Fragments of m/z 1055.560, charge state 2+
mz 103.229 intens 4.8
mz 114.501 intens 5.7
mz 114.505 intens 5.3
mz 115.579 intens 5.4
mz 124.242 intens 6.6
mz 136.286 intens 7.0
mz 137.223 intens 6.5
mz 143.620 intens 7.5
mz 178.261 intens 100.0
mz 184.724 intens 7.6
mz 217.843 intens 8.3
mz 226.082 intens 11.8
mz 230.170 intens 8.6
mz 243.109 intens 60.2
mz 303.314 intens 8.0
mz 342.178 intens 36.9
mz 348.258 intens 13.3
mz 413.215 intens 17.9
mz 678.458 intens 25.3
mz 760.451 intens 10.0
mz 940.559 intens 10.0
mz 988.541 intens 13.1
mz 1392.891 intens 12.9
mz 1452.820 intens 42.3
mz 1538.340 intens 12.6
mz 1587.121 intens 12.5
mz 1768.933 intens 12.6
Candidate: NQVAMNPTNTVFDAK(tmtpro)R
Certainty: fairly confident, 90%
Next best: n/a
Modifications: a TMTpro tag on K15 | Molecular formula: C84[13C]7H149N25[15N]2O28S | Calculated mass: 2109.0962 Da | Intensity explained: 46% | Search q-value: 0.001 | From protein: Heat shock cognate 71 kDa protein (Hspa8, P63017) | Position in protein: 57-72 | Taxon: Mus musculus | Neutral mass: 2109.105 Da | Order not fixed by the main ion series: N1-Q2, M5-N6, P7-V11, F12-D13, A14-R16
Identified fragments: 226.082 (b2-NH3) | 243.109 (b2) | 342.178 (b3) | 413.215 (b4) | 678.458 (y3) | 940.559 (y5) | 1452.820 (y10) | 1768.933 (y13)

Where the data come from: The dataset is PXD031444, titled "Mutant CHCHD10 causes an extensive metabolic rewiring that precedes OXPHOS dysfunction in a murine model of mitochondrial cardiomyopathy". The origin of the sample is Mus musculus. The sample: material: heart. The protease here was trypsin. Fragment spectra were generated by HCD and measured on Orbitrap Fusion Lumos.